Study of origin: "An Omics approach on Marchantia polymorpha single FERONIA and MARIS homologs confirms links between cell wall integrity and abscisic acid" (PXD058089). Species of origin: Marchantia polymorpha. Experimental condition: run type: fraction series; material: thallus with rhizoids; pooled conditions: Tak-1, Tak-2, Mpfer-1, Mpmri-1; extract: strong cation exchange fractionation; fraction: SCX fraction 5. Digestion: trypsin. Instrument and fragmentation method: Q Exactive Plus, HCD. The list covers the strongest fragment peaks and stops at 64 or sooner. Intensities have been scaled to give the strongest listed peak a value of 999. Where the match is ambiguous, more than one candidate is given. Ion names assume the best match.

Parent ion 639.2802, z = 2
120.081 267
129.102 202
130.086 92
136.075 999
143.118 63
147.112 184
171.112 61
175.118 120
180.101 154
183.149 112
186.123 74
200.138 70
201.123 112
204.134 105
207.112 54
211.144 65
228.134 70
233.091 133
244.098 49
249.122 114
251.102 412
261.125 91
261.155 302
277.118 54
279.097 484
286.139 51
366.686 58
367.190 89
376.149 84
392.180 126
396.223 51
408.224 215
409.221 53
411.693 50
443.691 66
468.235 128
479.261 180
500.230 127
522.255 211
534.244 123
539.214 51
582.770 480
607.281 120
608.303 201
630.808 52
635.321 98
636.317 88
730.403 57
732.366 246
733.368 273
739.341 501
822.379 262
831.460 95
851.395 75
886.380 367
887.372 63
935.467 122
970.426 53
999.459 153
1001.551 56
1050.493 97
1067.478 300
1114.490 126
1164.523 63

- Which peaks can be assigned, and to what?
  120.081 F immonium
129.102 y1-H2O+
130.086 y1-NH3+
136.075 Y immonium
147.112 y1+
186.123 y2-H2O+
204.134 y2+
251.102 a2+
261.125 int IM(+15.99)
261.155 y3+
279.097 b2+
392.180 b3+
408.224 y4+
411.693 y8-CH4SO++
443.691 y8++
468.235 y9-CH4SO++
479.261 y5+
500.230 y9++
539.214 b4+
607.281 precursor-CH4SO++
608.303 y6+
739.341 y7+
822.379 y8-CH4SO+
886.380 y8+
935.467 y9-CH4SO+
999.459 y9+
1050.493 y10-CH4SO+
1114.490 y10+

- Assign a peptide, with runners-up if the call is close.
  {"YDIM(+15.99)MEAFGGK": "99%"}

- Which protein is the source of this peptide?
  2-hydroxyacyl-CoA lyase (AXG93_3114s1020, A0A176W849), residues 1046 to 1056.

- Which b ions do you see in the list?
  b2, b3 and b4.